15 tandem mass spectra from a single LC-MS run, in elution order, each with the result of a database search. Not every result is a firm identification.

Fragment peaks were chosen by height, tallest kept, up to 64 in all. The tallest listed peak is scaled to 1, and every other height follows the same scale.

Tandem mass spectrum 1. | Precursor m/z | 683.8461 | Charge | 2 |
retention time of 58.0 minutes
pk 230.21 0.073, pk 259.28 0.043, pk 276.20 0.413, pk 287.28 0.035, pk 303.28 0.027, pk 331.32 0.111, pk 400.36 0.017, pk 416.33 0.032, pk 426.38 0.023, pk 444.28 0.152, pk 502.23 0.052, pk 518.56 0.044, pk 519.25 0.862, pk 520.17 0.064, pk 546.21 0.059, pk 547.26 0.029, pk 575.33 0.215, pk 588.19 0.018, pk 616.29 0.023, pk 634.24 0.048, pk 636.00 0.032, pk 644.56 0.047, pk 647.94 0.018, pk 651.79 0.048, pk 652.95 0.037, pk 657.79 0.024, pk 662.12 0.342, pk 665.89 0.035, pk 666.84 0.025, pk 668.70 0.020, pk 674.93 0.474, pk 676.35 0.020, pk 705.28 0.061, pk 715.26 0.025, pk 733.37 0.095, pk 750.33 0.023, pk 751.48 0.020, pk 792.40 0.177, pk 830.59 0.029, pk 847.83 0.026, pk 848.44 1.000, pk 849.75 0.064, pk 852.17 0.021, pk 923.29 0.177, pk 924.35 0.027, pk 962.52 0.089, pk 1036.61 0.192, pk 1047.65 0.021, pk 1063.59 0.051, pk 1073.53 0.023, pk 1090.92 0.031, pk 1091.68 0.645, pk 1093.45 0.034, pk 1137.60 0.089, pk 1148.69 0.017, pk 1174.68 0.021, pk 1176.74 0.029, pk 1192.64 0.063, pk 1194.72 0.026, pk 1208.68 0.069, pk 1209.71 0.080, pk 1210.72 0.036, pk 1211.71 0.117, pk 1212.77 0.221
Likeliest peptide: [TMT6plex]-TLMSADNETR - 99%
Elemental formula: C52[13C]4H96N15[15N]O21S
Intensity explained: 72%
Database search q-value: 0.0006
Ion assignments: b6 848.44; y4 519.25; b8 1091.68; precursor-H2O++ 674.93; y2 276.20; b3 575.33; y9 1036.61; y7 792.40; y8 923.29; b2 444.28; b1 331.32; b5 733.37; b7 962.52; y4 13C 520.17; b9 1192.64; y6 705.28; y4-NH3 502.23; y5 634.24; a2 416.33; y8 13C 924.35; a1 303.28; b8-H2O 1073.53; b2-H2O 426.38; y5-H2O 616.29; b9-H2O 1174.68

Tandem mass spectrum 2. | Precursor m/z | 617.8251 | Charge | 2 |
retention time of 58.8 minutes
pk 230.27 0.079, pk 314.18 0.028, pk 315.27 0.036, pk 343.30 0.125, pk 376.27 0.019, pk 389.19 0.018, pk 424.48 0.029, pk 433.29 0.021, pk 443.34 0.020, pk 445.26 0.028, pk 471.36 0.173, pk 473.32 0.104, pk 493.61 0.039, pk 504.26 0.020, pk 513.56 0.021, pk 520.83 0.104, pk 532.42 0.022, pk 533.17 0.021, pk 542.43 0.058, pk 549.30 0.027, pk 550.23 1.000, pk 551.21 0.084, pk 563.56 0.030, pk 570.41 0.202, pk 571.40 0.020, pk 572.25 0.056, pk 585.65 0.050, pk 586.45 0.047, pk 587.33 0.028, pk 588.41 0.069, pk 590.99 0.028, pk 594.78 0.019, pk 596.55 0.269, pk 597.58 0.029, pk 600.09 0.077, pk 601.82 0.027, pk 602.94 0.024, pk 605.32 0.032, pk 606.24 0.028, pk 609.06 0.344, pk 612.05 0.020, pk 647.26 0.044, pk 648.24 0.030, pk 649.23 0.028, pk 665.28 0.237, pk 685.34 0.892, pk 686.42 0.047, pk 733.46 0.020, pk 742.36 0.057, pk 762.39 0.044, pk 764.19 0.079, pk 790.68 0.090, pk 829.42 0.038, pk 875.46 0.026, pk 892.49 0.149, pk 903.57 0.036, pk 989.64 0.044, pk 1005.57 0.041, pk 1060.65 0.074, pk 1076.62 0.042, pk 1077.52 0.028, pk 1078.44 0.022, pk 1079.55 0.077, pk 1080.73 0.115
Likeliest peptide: [TMT6plex]-LQVN[Deamidated]GSC[Carbamidomethyl]AR - 99%
Elemental formula: C47[13C]4H88N15[15N]O17S
Intensity explained: 65%
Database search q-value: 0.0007
Ion assignments: y5 550.23; b4 685.34; precursor-H2O++ 609.06; y6 665.28; b3 570.41; b2 471.36; y8 892.49; b1 343.30; y5 13C 551.21; b8 1060.65; a3 542.43; b5 742.36; b4 13C 686.42; b7 989.64; y6-H2O 647.26; b6 829.42; a1 315.27; y8-NH3 875.46; y5-NH3 533.17; a2 443.34; b3 13C 571.40; y3-NH3 389.19

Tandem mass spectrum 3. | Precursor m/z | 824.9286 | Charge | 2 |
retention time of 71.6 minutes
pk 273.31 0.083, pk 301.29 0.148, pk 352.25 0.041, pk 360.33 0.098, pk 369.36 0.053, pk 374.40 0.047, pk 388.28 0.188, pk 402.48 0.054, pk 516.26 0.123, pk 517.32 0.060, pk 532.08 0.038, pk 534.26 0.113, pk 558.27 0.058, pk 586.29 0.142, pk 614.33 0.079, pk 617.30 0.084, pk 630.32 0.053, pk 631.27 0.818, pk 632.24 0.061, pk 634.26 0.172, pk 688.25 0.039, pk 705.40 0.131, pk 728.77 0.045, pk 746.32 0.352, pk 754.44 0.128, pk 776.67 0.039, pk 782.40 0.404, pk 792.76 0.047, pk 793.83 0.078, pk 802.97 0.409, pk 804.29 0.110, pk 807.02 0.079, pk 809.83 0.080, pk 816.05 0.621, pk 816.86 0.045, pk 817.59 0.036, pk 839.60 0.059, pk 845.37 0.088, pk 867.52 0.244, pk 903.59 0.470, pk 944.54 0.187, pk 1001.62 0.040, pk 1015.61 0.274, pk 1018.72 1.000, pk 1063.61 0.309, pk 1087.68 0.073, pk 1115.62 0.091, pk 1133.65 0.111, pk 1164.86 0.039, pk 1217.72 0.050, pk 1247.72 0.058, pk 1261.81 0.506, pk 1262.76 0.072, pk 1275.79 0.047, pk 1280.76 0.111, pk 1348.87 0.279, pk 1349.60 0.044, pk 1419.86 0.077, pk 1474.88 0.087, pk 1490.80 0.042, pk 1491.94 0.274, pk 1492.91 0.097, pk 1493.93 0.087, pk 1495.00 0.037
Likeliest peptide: [TMT6plex]-ATNN[Deamidated]DVVAPYAQR - 99%
Elemental formula: C68[13C]4H114N19[15N]O24
Intensity explained: 56%
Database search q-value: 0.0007
Ion assignments: y9 1018.72; b4 631.27; precursor-H2O++ 816.05; y8 903.59; b5 746.32; y12 1348.87; b8 1015.61; b7 944.54; y5 634.26; b1 301.29; y6 705.40; b3 516.26; y10 1133.65; y7 804.29; y10-H2O 1115.62; b6 845.37; b12 1474.88; y5-NH3 617.30; a1 273.31; b4-NH3 614.33; b4 13C 632.24; b2 402.48; b10 1275.79; y9-NH3 1001.62; y6-NH3 688.25; a6 817.59

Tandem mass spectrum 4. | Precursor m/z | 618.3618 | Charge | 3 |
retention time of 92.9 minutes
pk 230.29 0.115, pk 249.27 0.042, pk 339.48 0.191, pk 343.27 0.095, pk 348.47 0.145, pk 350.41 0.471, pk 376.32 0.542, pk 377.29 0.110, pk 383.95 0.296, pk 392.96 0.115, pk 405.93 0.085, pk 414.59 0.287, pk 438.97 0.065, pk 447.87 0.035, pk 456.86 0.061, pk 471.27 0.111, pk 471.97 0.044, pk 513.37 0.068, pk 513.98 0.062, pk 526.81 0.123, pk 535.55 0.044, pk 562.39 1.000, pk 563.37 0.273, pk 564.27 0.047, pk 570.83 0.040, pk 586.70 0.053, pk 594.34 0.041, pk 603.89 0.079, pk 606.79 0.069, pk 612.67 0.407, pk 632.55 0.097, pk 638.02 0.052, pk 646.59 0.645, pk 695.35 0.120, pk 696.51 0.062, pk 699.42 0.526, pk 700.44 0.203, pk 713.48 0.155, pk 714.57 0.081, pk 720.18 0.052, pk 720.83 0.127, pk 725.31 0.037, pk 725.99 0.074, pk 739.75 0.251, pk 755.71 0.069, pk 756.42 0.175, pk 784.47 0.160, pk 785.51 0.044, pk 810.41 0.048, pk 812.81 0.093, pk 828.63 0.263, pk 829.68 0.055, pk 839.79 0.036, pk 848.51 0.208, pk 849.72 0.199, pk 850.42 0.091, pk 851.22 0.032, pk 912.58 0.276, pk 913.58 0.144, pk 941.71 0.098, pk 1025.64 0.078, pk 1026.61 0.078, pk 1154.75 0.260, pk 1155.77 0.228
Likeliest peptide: [TMT6plex]-IAPTTAQLEHWK[TMT6plex] - 99%
Elemental formula: C80[13C]8H139N19[15N]2O22
Intensity explained: 72%
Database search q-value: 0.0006
Ion assignments: y2 562.39; b10++ 646.59; y1 376.32; y3 699.42; y3++ 350.41; precursor-H2O+++ 612.67; b6-H2O++ 383.95; b7 912.58; y2 13C 563.37; y4 828.63; b9 1154.75; b11++ 739.75; b9 13C 1155.77; y3 13C 700.44; b6 784.47; b5 713.48; b7 13C 913.58; y10++ 720.83; b6++ 392.96; y5++ 471.27; y1 13C 377.29; y5 941.71; b1 343.27; b5 13C 714.57; b8 1025.64; b8++ 513.37; b7++ 456.86; y4 13C 829.68; y4-H2O 810.41; y6++ 535.55; b6 13C 785.51; b4-H2O 594.34; y7++ 570.83; b7-H2O++ 447.87

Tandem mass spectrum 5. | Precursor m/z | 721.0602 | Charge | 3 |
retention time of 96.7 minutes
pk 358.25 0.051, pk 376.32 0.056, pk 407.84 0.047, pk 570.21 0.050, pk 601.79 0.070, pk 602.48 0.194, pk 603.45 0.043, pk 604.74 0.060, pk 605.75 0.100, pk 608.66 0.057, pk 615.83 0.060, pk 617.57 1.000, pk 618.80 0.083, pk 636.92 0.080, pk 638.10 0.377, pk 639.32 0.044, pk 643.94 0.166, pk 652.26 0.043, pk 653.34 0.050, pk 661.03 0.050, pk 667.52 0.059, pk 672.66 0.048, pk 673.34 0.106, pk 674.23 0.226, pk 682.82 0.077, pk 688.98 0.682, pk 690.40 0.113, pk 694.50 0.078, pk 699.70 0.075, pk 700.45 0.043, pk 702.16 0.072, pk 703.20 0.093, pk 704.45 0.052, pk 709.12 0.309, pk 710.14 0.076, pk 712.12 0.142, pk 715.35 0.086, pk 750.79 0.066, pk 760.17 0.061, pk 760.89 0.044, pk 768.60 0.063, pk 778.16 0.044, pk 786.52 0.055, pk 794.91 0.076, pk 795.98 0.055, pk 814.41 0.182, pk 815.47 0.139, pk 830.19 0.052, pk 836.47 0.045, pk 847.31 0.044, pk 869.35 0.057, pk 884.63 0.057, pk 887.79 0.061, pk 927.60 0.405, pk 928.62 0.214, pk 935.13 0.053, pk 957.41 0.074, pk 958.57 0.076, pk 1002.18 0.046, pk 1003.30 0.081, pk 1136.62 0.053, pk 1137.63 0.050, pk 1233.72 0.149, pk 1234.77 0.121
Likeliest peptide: [TMT6plex]-AGGVSGGVLPPGVDEHDVLR via the M+1 peak - 99%
Elemental formula: C91[13C]4H155N26[15N]O30
Intensity explained: 35%
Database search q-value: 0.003
Ion assignments: y11++ 617.57; b9 927.60; y12++ 674.23; b9 13C 928.62; b8 814.41; y11 1233.72; y11 13C 1234.77; b7 715.35; y6 768.60; y10 1136.62; b16++ 830.19; b2 358.25

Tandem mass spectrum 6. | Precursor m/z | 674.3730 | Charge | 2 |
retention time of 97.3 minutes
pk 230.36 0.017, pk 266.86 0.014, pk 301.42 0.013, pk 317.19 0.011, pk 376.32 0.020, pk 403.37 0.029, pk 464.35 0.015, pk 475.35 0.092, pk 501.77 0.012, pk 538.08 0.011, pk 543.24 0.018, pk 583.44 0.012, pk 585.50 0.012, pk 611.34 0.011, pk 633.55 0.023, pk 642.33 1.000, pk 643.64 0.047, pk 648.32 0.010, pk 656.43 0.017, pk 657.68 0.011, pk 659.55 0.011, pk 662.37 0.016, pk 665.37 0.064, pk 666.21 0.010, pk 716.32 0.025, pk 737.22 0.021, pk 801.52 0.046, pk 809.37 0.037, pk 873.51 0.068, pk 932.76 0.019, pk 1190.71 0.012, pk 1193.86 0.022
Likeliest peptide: [TMT6plex]-SFFM[Oxidation]DVK[TMT6plex] - 75%
Ion assignments: y2 475.35; b5 873.51; precursor-H2O++ 665.37; y1 376.32; b2 464.35; b3 611.34; b1 317.19

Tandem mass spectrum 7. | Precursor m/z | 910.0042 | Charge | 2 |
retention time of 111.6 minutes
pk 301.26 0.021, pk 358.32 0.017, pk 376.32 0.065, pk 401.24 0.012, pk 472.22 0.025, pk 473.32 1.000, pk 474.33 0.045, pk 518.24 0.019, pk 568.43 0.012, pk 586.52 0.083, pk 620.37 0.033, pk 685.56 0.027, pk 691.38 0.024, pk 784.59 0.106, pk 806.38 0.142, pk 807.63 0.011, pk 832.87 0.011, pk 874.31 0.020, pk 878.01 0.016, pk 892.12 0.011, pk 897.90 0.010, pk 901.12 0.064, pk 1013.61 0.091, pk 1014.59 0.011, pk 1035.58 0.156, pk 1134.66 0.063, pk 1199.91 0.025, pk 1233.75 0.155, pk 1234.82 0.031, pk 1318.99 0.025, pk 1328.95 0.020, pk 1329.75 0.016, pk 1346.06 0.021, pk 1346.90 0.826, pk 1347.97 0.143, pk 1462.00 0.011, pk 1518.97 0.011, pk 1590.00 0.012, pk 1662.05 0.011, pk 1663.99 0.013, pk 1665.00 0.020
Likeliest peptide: unassigned

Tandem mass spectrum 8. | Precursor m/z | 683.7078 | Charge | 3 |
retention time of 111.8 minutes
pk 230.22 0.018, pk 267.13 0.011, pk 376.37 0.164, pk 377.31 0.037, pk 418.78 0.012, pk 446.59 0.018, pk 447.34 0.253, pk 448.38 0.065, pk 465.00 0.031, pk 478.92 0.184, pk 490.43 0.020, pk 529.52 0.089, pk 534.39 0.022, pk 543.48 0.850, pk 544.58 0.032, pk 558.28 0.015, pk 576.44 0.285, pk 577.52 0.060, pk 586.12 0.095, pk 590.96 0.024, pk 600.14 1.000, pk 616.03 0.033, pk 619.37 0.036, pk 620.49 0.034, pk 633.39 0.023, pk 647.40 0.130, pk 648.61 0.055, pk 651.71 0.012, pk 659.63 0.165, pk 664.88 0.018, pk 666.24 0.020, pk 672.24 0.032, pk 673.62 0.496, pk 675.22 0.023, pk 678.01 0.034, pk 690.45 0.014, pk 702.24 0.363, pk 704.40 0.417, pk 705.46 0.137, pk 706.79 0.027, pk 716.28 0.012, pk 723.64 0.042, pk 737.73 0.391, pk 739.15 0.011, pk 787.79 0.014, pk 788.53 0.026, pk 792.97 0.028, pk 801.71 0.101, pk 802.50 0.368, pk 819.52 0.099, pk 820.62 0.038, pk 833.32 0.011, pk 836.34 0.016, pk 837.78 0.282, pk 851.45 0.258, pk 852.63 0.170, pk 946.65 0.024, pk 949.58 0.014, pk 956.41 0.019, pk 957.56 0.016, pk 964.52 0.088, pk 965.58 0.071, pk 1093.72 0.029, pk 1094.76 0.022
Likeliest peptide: [TMT6plex]-FIEAEHELFGAQ[Deamidated]AK[TMT6plex] - 98%
Elemental formula: C89[13C]8H147N19[15N]2O27
Intensity explained: 79%
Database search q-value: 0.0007
Ion assignments: b8++ 600.14; b7++ 543.48; b9++ 673.62; y5 704.40; b11++ 737.73; b10++ 702.24; y3 576.44; b13++ 837.78; y6 851.45; y2 447.34; b6++ 478.92; y6 13C 852.63; y1 376.37; y5 13C 705.46; y4 647.40; b5 819.52; y7 964.52; y2 13C 448.38; y3 13C 577.52; b5 13C 820.62; b3 619.37; precursor-H2O+++ 678.01; y9++ 616.03; y8 1093.72; b12-H2O++ 792.97; b8-H2O++ 590.96; y8 13C 1094.76; b7-H2O++ 534.39

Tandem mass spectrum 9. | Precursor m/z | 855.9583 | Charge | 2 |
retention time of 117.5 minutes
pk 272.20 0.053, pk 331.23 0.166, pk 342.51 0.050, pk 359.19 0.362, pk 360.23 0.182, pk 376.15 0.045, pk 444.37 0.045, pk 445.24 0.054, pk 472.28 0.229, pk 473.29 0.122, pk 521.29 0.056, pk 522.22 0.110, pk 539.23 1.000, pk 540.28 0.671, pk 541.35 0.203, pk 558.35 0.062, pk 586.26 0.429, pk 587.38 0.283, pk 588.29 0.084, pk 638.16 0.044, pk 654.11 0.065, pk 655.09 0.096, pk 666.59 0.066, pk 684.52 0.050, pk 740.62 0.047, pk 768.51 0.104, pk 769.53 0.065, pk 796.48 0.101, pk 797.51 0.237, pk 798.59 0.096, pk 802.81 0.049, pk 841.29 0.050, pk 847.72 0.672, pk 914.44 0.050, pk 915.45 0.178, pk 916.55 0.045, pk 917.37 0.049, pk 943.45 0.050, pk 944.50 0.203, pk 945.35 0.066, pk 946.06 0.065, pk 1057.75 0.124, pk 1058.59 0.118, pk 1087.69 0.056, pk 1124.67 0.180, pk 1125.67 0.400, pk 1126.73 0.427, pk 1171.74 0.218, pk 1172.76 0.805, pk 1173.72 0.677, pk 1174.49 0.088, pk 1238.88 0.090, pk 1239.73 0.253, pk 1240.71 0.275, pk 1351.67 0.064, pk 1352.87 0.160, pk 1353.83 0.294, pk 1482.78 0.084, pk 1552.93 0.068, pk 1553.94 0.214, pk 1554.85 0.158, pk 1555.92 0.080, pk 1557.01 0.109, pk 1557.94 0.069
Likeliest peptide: [TMT6plex]-EINPIFIDYSNR via the M+1 peak - 85%; else [TMT6plex]-EIN[Deamidated]PIFIDYSNR - 15%
Elemental formula: C75[13C]4H121N18[15N]O23
Intensity explained: 28%
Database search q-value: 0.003
Ion assignments (top candidate): y4 539.23; b3 586.26; b1 359.19; b2 472.28; b8 1171.74; y9 1124.67; a1 331.23; y4-NH3 522.22; a5 768.51; b5 796.48; y11 1351.67; a3 558.35; y4-H2O 521.29; y2-NH3 272.20; b6 943.45; y7 914.44; y3 376.15; a2 444.37

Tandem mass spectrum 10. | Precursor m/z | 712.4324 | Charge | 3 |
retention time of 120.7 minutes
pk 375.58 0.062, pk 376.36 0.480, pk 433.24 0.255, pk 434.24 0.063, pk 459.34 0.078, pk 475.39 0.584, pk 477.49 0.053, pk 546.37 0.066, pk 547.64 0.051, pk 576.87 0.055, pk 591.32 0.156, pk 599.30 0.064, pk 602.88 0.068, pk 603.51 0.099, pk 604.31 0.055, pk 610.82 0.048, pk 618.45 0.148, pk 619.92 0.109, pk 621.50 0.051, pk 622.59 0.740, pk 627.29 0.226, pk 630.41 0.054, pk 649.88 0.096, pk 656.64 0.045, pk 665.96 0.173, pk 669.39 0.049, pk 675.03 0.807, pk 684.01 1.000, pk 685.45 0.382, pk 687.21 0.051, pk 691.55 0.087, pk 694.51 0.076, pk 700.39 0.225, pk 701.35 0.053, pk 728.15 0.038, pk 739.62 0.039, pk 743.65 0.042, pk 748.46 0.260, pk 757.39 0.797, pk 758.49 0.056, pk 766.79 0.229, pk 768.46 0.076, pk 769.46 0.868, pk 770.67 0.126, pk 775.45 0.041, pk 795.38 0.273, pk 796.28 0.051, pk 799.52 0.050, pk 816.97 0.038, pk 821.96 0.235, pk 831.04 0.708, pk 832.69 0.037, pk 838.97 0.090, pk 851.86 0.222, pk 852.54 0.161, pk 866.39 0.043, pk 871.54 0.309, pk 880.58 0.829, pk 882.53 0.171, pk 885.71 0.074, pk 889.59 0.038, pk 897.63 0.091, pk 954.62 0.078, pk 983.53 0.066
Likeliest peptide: TK[TMT6plex]PLVEGPTTLFFVK[TMT6plex] - 99%
Elemental formula: C97[13C]8H169N19[15N]2O25
Intensity explained: 71%
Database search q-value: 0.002
Ion assignments: b11++ 684.01; y4 769.46; b14++ 880.58; b11-H2O++ 675.03; b12++ 757.39; y3 622.59; b13++ 831.04; y2 475.39; y1 376.36; b14-H2O++ 871.54; b12-H2O++ 748.46; b13-H2O++ 821.96; b10++ 627.29; y5 882.53; y8++ 591.32; b10-H2O++ 618.45; y9++ 619.92; b6 897.63; y13++ 838.97; b2 459.34; b7 954.62; b5 768.46; y6 983.53; b9++ 576.87; b4 669.39

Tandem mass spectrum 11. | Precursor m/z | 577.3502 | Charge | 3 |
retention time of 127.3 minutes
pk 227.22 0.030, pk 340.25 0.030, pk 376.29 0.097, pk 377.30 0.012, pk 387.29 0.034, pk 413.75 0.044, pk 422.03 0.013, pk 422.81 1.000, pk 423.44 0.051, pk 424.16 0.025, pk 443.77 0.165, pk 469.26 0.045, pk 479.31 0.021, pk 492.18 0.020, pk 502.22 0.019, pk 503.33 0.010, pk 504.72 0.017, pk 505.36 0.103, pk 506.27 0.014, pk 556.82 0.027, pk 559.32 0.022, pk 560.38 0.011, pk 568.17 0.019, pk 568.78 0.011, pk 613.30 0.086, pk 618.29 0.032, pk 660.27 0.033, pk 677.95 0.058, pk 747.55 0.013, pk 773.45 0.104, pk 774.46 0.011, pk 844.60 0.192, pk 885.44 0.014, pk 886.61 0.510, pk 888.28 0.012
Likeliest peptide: [TMT6plex]-ISTQ[Deamidated]LIPELEK[TMT6plex] - 95%
Elemental formula: C73[13C]8H138N14[15N]2O24
Intensity explained: 88%
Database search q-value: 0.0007
Ion assignments: y5++ 422.81; b6 886.61; y5 844.60; b6++ 443.77; b5 773.45; y2 505.36; y1 376.29; b9++ 613.30; b10++ 677.95; y5-H2O++ 413.75; b5++ 387.29; b4 660.27; y3 618.29; b8++ 556.82; y6++ 479.31; y2 13C 506.27; y1 13C 377.30; b5 13C 774.46

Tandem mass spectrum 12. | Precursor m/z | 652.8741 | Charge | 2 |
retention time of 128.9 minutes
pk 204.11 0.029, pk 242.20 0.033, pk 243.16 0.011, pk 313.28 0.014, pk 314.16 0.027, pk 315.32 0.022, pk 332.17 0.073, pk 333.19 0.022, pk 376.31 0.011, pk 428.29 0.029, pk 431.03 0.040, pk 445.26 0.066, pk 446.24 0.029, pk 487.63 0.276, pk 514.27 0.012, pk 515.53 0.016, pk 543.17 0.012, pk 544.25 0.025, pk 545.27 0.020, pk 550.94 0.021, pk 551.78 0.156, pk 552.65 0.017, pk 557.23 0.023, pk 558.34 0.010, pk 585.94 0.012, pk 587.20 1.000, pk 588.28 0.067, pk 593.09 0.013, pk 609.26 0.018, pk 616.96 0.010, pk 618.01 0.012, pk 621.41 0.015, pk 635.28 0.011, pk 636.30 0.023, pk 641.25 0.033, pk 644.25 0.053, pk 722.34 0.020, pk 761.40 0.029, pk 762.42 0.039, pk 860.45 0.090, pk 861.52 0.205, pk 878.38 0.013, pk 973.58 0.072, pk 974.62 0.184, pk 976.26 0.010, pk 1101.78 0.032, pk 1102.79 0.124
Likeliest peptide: [TMT6plex]-VVEGFVIQAN - 90%
Elemental formula: C57[13C]4H98N13[15N]O17
Intensity explained: 16%
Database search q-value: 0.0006
Ion assignments: b6 860.45; y3 332.17; b7 973.58; y4 445.26; b8 1101.78; b5 761.40; y2 204.11; b2 428.29; y3-H2O 314.16; y5 544.25; b3 557.23; b3 13C 558.34

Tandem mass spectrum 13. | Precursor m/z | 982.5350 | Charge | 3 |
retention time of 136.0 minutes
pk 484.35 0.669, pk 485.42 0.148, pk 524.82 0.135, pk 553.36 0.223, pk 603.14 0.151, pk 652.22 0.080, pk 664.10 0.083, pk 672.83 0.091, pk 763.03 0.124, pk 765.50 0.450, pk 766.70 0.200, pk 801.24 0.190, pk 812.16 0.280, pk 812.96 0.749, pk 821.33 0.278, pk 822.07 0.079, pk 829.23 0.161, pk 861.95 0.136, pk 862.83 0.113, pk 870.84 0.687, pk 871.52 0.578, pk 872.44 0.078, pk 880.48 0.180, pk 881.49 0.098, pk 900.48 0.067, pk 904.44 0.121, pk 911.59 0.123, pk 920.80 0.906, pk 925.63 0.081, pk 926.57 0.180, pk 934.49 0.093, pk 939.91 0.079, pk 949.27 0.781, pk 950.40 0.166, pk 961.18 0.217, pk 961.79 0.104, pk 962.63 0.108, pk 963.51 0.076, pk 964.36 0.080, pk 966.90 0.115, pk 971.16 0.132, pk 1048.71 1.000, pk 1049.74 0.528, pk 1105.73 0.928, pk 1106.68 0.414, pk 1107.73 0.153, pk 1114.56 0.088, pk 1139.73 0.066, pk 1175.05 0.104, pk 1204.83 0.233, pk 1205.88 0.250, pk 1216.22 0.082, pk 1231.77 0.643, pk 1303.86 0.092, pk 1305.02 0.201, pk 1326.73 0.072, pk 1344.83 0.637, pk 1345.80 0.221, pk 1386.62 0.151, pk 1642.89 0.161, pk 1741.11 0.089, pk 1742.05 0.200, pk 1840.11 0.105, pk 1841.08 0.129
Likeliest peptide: [TMT6plex]-AVGPATDGTDTEPTVVVGPADPALPLVR via the M+1 peak - 90%
Elemental formula: C127[13C]4H215N32[15N]O43
Intensity explained: 62%
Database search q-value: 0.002
Ion assignments: y10 1048.71; y11 1105.73; b17++ 920.80; b18++ 949.27; b16++ 870.84; y4 484.35; b12 1344.83; y10 13C 1049.74; y7 765.50; y11 13C 1106.68; y12 1204.83; y11++ 553.36; b12 13C 1345.80; y7 13C 766.70; y16++ 801.24; y8 or b8-H2O 880.48; y12++ 603.14; y4 13C 485.42; b16-H2O++ 861.95; y10++ 524.82; b17 13C 1841.08; b14-H2O++ 763.03; b17-H2O++ 911.59; b17 1840.11; b23++ 1175.05; y13 1303.86; b16 1741.11; b10 1114.56; b18-H2O++ 939.91; b12-H2O 1326.73

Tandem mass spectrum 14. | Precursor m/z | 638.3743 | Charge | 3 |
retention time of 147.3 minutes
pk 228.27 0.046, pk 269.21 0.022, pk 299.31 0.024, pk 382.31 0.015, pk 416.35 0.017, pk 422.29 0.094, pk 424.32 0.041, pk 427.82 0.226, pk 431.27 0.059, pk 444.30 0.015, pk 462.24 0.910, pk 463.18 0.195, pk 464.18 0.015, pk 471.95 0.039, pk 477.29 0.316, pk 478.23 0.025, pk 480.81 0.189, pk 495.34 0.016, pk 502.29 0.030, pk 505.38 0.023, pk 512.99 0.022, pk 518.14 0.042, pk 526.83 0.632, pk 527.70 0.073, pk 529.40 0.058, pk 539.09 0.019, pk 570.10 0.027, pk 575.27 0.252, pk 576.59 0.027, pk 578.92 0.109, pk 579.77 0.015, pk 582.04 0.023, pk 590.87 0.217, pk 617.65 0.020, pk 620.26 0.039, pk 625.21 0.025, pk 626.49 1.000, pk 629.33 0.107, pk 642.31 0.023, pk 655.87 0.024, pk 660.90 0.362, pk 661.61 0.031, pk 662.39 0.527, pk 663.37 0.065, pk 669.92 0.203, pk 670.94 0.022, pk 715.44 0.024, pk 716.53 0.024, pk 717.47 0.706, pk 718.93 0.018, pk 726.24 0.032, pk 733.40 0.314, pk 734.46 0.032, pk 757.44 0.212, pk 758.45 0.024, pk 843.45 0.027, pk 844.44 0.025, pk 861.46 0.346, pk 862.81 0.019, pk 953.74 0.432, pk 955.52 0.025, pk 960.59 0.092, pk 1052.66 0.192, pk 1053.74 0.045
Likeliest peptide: [TMT6plex]-VSIIDPVVQASLPW[Trp->Kynurenin]R - 85%
Elemental formula: C85[13C]4H146N21[15N]O24
Intensity explained: 89%
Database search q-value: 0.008
Ion assignments: b10++ 626.49; y3 462.24; b12-H2O++ 717.47; b8++ 526.83; y5 662.39; b7 953.74; b11-H2O++ 660.90; y7 861.46; b7++ 477.29; y6 733.40; y4 575.27; b6++ 427.82; b9++ 590.87; b5 757.44; b11++ 669.92; y3 13C 463.18; b8 1052.66; y8++ 480.81; y10++ 578.92; y7-H2O++ 422.29; y8 960.59; y5 13C 663.37; y7++ 431.27; b3 529.40; b8 13C 1053.74; y6 13C 734.46; y7-H2O 843.45; y6-H2O 715.44; b5 13C 758.45; b4 642.31; b2 416.35

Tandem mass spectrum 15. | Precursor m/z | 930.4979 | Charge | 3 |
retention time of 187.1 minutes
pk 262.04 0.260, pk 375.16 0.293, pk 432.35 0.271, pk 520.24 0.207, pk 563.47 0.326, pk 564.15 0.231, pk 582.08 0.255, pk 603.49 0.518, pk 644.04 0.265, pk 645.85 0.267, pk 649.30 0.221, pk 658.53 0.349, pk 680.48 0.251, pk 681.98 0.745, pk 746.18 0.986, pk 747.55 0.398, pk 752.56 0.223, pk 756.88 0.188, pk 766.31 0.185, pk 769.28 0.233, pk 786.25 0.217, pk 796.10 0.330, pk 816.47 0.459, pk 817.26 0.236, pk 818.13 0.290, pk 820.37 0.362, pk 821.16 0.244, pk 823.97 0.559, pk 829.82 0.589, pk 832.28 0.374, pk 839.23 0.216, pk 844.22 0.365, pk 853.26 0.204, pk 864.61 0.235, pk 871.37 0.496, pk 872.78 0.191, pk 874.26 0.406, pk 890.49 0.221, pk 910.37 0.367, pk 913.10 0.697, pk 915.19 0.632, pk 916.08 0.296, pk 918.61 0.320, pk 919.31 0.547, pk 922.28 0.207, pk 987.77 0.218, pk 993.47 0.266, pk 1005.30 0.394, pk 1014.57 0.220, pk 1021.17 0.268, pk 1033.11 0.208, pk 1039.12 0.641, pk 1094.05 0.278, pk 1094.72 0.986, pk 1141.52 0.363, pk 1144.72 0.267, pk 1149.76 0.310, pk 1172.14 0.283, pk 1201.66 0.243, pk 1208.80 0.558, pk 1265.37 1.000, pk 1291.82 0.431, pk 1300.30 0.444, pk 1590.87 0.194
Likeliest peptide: [TMT6plex]-TTPDELGSLFAEVGEVVNVN[Deamidated]IISR - 75%; else [TMT6plex]-TTPDELGSLFAEVGEVVN[Deamidated]VNIISR - 10%
Ion assignments (top candidate): b12++ 746.18; y15++ or b14++ 823.97; y5 603.49; y7 816.47; y3 375.16; b19++ 1094.05; b2 432.35; b10++ 645.85; y2 262.04; y9 1014.57; b17++ 987.77

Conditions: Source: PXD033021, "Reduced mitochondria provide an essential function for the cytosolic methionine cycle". Source species: Paratrimastix pyriformis. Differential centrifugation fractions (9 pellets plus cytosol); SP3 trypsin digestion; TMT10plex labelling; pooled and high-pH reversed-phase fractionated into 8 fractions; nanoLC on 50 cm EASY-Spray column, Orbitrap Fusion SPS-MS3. Conditions of this sample: material: cells; tmt channels: differential centrifugation subcellular fractions (LOPIT). The proteins underwent trypsin digestion. Recorded with CID fragmentation (instrument: Orbitrap Fusion). Expect fragment mass errors of up to 0.5 m/z.